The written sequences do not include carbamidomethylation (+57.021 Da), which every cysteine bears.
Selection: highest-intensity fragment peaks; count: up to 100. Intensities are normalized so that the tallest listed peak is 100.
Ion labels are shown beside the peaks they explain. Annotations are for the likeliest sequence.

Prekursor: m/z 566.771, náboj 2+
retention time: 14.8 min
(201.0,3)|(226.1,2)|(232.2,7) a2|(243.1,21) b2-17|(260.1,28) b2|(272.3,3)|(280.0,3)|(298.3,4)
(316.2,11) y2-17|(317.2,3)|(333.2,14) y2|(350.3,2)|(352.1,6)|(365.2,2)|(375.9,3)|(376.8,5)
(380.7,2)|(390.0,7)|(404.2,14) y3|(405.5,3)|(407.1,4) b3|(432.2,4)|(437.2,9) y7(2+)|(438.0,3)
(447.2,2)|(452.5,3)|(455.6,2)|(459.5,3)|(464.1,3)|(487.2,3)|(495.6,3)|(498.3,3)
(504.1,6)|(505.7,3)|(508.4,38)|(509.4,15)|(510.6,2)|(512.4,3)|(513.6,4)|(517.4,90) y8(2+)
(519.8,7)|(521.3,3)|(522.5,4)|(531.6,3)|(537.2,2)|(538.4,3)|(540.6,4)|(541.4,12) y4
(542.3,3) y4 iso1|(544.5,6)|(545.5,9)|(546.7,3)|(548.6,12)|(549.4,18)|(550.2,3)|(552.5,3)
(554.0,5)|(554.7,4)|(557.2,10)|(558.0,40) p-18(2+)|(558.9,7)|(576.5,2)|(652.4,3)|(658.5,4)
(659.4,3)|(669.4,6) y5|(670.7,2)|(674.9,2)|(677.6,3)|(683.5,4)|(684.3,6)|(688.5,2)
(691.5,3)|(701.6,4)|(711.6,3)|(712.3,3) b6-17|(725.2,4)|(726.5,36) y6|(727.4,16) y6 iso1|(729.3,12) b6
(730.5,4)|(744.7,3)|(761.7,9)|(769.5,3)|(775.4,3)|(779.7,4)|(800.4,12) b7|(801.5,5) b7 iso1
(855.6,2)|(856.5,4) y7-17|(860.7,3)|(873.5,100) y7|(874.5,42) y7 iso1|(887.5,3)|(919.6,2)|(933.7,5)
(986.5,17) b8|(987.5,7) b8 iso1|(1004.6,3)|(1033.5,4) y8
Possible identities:
1. VCFGQHAWK, probability 99%
Formula: C52H73N15O12S | Matched intensity: 60% | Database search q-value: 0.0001 | Stretches of unproven order: none

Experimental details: The analysed material came from Trypanosoma brucei brucei TREU927. The sample: strain: TREU927; material: affinity-purified mitoribosomal small subunit assembly intermediate. Proteins were proteolysed with trypsin. The instrument was LTQ Orbitrap Elite. Fragment tolerance: 0.5 m/z.